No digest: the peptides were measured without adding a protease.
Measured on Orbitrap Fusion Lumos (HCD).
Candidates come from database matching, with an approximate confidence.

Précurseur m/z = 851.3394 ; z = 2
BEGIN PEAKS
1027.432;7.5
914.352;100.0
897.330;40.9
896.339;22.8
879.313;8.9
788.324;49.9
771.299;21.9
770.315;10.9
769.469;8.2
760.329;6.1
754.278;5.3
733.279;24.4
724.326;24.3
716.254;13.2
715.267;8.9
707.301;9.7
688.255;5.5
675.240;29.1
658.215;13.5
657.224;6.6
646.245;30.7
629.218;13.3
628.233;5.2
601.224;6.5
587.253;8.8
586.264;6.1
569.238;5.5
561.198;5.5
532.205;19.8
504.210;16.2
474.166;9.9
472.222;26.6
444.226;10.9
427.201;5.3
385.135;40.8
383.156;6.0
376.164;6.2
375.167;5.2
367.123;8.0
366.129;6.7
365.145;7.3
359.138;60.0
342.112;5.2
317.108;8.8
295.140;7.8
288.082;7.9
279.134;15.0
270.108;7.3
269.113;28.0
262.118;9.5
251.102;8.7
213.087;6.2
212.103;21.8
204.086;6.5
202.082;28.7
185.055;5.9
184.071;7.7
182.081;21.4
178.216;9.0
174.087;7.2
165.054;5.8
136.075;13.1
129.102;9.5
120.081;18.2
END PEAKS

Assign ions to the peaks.
182.081 is y1 +Y, 269.113 is y2 +S, 383.156 is y3 +N, 914.352 is y8, 1027.432 is y9 +I, 202.082 is b2 +NS, 317.108 is b3 +D, 675.240 is b6 +PNM(ox), 788.324 is b7 +I, 251.102 is y2-H2O, 365.145 is y3-H2O, 366.129 is y3-NH3, 896.339 is y8-H2O, 897.330 is y8-NH3, 184.071 is b2-H2O, 185.055 is b2-NH3, 657.224 is b6-H2O, 658.215 is b6-NH3, 724.326 is b7-CH4SO, 770.315 is b7-H2O, 771.299 is b7-NH3, 174.087 is a2, 760.329 is a7, 212.103 is internal PN, 213.087 is internal DP, 262.118 is internal FN, 270.108 is internal PDG, 288.082 is internal DGD, 359.138 is internal PNM(ox), 375.167 is internal NM(ox)I, 385.135 is internal PDGD, 472.222 is internal PNM(ox)I, 474.166 is internal DPNM(ox), 532.205 is internal PDGDF, 646.245 is internal PDGDFN, 120.081 is immonium F, 136.075 is immonium Y

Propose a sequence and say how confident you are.
NSDPNM(ox)IPDGDFNSY
Posterior probability: 99%